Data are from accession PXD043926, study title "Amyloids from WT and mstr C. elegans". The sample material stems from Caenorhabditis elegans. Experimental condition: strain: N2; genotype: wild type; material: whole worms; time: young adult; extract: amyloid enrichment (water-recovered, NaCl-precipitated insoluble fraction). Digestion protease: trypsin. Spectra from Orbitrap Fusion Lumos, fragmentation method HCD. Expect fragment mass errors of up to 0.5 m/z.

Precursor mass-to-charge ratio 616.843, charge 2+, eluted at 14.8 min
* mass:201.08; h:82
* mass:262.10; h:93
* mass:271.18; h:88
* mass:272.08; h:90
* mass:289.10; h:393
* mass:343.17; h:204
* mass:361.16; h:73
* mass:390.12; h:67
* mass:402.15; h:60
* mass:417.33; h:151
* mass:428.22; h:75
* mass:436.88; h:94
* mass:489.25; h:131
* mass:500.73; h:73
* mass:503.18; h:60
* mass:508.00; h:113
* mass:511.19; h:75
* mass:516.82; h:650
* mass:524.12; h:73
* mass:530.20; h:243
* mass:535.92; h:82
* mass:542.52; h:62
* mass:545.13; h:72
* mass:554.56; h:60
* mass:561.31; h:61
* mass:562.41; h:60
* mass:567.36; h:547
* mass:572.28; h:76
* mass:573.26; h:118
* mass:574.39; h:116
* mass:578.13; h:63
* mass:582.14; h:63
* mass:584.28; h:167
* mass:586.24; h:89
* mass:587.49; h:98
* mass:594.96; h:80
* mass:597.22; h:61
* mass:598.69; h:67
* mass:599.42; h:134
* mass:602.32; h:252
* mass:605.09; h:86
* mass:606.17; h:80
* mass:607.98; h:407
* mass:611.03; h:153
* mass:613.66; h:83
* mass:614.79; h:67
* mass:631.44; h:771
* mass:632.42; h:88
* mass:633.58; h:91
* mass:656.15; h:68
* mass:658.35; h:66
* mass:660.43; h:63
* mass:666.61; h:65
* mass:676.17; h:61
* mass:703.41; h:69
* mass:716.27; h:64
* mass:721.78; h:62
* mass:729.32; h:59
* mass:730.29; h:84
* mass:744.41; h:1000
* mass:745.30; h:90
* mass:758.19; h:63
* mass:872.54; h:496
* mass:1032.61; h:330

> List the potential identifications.
VTC(+57.02)KLTIQNR
Est. probability: 0.99
Other candidates: none close

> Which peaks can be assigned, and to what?
b2+ = 201.08; y2-H2O+ = 271.18; y2-NH3+ = 272.08; y2+ = 289.10; b3-H2O+ = 343.17; b3+ = 361.16; y3+ = 417.33; y7++ = 436.88; b4+ = 489.25; y8-H2O++ = 508.00; y8++ = 516.82; y4+ = 530.20; y9++ = 567.36; b5-H2O+ = 584.28; b5+ = 602.32; prec-H2O++ = 607.98; y5+ = 631.44; y5+ isotope = 632.42; b6+ = 703.41; y6+ = 744.41; y6+ isotope = 745.30; y7+ = 872.54; y8+ = 1032.61